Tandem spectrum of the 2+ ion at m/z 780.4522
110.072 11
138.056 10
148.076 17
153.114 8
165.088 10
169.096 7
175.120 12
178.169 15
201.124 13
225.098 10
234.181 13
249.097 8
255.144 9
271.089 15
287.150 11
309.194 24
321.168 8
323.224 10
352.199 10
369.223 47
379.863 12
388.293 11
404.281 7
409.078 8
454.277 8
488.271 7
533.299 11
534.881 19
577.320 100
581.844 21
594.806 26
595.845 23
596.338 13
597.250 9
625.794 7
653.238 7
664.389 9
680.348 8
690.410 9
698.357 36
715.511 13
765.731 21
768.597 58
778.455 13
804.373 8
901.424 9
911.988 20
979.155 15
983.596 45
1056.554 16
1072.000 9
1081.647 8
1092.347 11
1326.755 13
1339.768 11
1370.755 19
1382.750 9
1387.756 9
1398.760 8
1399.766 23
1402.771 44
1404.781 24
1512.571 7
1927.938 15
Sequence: [+304.2071]-K[+304.2071]MDAHPPR, 65%; else other, 35%
Observed mass: 1558.890 Da
Fragment matches: 577.320: y5; 369.223: y3; 983.596: b3; 596.338: b5++; 175.120: y1; 110.072: imm. H; 352.199: y3-NH3; 255.144: y2-NH3; 488.271: y4-H2O

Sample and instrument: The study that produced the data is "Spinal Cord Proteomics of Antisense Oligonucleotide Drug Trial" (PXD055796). The biological material was derived from Homo sapiens. Experimental condition: run type: fraction series; material: spinal cord tissue; extract: high-pH reversed-phase peptide fraction; fraction: 06. The protein sample was treated with trypsin for digestion. Instrument and fragmentation method: Orbitrap Astral, HCD.